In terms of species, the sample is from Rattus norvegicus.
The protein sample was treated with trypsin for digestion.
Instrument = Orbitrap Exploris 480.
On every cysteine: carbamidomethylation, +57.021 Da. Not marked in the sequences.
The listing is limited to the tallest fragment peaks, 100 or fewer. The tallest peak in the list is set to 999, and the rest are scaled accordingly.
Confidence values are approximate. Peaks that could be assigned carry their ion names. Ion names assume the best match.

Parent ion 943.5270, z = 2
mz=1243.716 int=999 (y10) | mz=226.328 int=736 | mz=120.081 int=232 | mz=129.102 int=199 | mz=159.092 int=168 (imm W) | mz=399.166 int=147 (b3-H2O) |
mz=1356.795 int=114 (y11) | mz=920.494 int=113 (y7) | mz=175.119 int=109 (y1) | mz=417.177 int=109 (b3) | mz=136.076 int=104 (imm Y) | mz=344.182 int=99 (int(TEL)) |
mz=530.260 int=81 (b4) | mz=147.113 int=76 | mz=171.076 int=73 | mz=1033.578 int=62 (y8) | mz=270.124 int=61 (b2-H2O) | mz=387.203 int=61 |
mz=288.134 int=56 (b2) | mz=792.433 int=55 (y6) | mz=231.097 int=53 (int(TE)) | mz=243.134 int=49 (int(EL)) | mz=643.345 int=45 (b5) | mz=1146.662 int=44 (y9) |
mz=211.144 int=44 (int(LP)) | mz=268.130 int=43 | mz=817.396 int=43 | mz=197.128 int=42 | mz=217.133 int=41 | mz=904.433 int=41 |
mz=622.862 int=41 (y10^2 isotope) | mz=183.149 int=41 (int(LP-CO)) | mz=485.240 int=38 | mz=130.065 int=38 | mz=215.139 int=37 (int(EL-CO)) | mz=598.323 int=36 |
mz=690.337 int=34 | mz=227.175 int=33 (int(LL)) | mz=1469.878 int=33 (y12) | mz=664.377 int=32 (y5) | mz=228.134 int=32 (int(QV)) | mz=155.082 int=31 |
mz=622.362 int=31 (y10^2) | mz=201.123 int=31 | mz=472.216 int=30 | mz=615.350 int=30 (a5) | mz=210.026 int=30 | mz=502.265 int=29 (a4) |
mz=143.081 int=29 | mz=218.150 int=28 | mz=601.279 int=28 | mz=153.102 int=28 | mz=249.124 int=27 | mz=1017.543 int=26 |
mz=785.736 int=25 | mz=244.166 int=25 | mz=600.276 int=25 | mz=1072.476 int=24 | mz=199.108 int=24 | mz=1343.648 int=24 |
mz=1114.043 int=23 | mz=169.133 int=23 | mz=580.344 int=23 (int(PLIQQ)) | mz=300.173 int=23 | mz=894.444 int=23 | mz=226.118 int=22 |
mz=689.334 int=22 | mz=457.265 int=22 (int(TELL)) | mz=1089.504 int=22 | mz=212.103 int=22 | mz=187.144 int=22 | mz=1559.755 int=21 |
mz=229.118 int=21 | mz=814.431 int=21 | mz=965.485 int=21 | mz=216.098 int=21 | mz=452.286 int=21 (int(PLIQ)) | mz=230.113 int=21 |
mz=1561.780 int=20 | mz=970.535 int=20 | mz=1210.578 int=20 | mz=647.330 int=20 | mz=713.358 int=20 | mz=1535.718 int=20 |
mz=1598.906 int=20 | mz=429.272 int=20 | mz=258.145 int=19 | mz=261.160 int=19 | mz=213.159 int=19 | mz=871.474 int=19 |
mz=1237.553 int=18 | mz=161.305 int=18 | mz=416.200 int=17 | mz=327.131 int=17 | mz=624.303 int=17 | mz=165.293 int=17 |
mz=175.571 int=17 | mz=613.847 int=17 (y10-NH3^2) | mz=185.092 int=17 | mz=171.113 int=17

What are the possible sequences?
{"WTELLPLIQQYQVVR": "almost certain, 99%"}